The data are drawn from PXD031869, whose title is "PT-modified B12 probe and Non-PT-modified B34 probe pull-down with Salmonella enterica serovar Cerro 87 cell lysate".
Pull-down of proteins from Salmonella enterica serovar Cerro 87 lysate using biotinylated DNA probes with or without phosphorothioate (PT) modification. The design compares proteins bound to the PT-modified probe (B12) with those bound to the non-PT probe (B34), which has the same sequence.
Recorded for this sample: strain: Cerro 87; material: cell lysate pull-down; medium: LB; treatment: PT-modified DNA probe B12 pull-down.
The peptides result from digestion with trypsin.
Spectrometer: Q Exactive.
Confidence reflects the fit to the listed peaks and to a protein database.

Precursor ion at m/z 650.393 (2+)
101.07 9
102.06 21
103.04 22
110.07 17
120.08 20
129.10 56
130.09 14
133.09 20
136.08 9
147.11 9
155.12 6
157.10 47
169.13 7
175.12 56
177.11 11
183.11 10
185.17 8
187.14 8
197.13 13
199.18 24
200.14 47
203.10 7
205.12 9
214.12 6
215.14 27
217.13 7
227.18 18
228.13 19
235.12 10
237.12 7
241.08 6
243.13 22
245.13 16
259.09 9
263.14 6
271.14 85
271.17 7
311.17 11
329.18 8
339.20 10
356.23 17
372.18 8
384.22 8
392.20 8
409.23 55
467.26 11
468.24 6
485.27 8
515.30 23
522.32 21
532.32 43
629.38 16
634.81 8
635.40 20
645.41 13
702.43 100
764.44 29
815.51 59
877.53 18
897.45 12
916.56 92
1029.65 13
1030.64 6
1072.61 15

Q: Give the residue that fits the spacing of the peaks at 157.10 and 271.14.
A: Between the peaks lies a gap of 114.04, matching asparagine (N), for which the residue mass is 114.04.

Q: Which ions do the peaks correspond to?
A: y1 +R (175.12) | y4 +PFI (532.32) | y5 +L (645.41) | y6 +G (702.43) | y7 +L (815.51) | y8 +T (916.56) | y9 +I (1029.65) | b2 +GV (157.10) | b3 +N (271.14) | b4 +I (384.22) | b5 +T (485.27) | y2-NH3 (271.17) | y4-NH3 (515.30) | b5-H2O (467.26) | b5-NH3 (468.24) | a2 (129.10) | a4 (356.23) | int IT-CO (187.14) | int IT-H2O (197.13) | int NI-CO (200.14) | int VN (214.12) | int IT (215.14) | int PF-CO (217.13) | int NI (228.13) | int PF (245.13) | int NIT-H2O (311.17) | int NIT (329.18) | Imm-F (120.08)

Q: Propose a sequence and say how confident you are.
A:
* GVNITLGLPFIR: 0.99